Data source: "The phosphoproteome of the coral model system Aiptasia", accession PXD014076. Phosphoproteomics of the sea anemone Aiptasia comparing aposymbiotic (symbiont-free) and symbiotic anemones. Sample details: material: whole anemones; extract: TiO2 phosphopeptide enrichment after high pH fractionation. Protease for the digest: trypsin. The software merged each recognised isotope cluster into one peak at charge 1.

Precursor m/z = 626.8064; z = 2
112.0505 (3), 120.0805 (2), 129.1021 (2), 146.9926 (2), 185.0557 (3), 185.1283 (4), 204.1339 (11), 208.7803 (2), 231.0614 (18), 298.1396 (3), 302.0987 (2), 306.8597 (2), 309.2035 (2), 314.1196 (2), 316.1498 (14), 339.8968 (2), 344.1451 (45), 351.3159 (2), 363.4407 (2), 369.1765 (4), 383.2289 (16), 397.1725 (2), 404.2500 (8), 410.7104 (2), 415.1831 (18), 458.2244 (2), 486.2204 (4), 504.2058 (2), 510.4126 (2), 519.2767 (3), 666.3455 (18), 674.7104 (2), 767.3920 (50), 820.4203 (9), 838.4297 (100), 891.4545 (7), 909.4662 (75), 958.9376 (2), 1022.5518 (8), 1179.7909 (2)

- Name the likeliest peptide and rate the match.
  DDLAATFDSLGK
Confidence: very high
Alternative assignments: none close

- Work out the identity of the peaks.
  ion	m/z
y2	204.13
y4	404.25
y5	519.28
y6	666.35
y7	767.39
y8	838.43
y9	909.47
y10	1022.55
b2	231.06
b3	344.15
b4	415.18
b5	486.22
y1-H2O	129.10
y8-H2O	820.42
y8-H2O++	410.71
y9-H2O	891.45
b4-H2O	397.17
a3	316.15
a5	458.22
int. LA	185.13
imm F	120.08